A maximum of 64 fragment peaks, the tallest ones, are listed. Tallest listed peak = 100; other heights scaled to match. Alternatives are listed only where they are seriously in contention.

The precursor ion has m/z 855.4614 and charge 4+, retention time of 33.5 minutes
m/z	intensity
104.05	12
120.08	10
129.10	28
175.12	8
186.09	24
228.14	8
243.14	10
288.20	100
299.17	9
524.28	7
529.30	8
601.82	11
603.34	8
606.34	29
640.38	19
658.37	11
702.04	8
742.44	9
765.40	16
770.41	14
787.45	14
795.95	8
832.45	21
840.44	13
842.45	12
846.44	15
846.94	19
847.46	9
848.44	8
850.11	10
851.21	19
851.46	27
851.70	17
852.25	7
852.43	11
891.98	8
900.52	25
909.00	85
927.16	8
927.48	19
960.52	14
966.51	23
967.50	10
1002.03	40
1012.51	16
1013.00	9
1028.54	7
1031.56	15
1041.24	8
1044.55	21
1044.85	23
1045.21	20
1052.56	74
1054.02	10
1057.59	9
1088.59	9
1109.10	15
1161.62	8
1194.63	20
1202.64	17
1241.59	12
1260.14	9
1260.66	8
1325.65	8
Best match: ANLNKVFLMGNLTADPELRYTPKGTAVTDIR [almost certain]
Mods: none | Calculated mass: 3417.8079 Da | Bond coverage: 18 of 30 | From protein: Single-stranded DNA-binding protein (Amuc_1863, B2UN66) | Position in protein: 2-32 | Taxon: Akkermansia muciniphila | Measured neutral mass: 3417.816 Da | Residues the ladder does not order: A1-N2, N4-V6, P16-E17, L18-T21, P22-K23, G24-A26, V27-D29
Peak annotations:
104.05	12	M immonium
120.08	10	F immonium
129.10	28	unassigned
175.12	8	y1
186.09	24	b2
228.14	8	int. NL
243.14	10	int. NK
288.20	100	y2
299.17	9	b3
524.28	7	b5-NH3
529.30	8	y10++
601.82	11	b11++
603.34	8	y5
606.34	29	y16+++
640.38	19	b6
658.37	11	b12++
702.04	8	y19+++
742.44	9	unassigned
765.40	16	unassigned
770.41	14	b7-NH3
787.45	14	b7
795.95	8	y14++
832.45	21	y8
840.44	13	y23+++
842.45	12	unassigned
846.44	15	unassigned
846.94	19	unassigned
847.46	9	unassigned
848.44	8	unassigned
850.11	10	unassigned
851.21	19	prec-NH3++++
851.46	27	y15-H2O++
851.70	17	unassigned
852.25	7	unassigned
852.43	11	unassigned
891.98	8	unassigned
900.52	25	b8
909.00	85	y16++
927.16	8	y25+++
927.48	19	unassigned
960.52	14	unassigned
966.51	23	y17++
967.50	10	unassigned
1002.03	40	y18++
1012.51	16	unassigned
1013.00	9	unassigned
1028.54	7	unassigned
1031.56	15	b9
1041.24	8	unassigned
1044.55	21	b29+++
1044.85	23	unassigned
1045.21	20	unassigned
1052.56	74	y19++
1054.02	10	unassigned
1057.59	9	y10
1088.59	9	b10
1109.10	15	y20++
1161.62	8	unassigned
1194.63	20	y22++
1202.64	17	b11
1241.59	12	unassigned
1260.14	9	y23++
1260.66	8	unassigned
1325.65	8	unassigned

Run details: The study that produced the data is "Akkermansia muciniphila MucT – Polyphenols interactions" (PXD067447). The specimen is from Akkermansia muciniphila ATCC BAA-835. Sample details: strain: MucT (ATCC BAA-835); material: cells; medium: basal medium; treatment: vehicle control; time: 21 h. The peptides come from proteins digested with trypsin. Instrument: Orbitrap Exploris 480 (fragmentation by HCD).